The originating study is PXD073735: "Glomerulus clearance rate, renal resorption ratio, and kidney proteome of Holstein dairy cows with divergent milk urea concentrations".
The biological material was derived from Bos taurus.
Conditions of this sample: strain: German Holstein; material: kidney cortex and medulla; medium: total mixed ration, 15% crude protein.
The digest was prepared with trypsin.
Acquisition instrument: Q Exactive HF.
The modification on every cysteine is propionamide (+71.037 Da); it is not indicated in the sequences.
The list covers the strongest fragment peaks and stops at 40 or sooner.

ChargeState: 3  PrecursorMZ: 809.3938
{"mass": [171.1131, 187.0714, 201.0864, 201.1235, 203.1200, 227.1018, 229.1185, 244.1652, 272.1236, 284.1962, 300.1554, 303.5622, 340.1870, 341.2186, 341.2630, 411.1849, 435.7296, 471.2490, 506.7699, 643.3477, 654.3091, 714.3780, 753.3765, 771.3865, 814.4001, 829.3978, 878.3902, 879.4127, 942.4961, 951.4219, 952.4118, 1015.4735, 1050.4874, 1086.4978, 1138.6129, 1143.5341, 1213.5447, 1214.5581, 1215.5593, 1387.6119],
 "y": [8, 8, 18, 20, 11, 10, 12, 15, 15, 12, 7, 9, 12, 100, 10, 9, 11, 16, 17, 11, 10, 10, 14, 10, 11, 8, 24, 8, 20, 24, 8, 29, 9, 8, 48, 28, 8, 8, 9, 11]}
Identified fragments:
- 171.1131: y3++
- 187.0714: internal-GE
- 201.0864: internal-AE
- 201.1235: a2
- 229.1185: b2
- 244.1652: y2
- 272.1236: internal-AEA
- 300.1554: b3
- 341.2186: y3
- 411.1849: b4-H2O
- 643.3477: y6
- 654.3091: b7-H2O
- 714.3780: y7
- 753.3765: b8-H2O
- 771.3865: b8
- 829.3978: y8
- 1015.4735: y10
- 1086.4978: y11
- 1143.5341: y12
- 1214.5581: y13
- 1215.5593: y13 13C
Candidate: EVAEAATVVAAAEAGAGEDASSQPPK - 90%
Elemental formula: C101H164N28O41
Calculated mass: 2425.1609 Da
Share of listed intensity explained: 56%
Bonds covered: 12 of 25
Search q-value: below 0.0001
Protein: Synaptic vesicle membrane protein VAT-1 homolog (VAT1, F1MUP9)
Position in protein: 6-31
Taxon: Bos taurus
Observed mass: 2425.160 Da
Stretches of unproven order: E1-V2, E4-V8, V9-E13, G17-E18, S21-Q23, P25-K26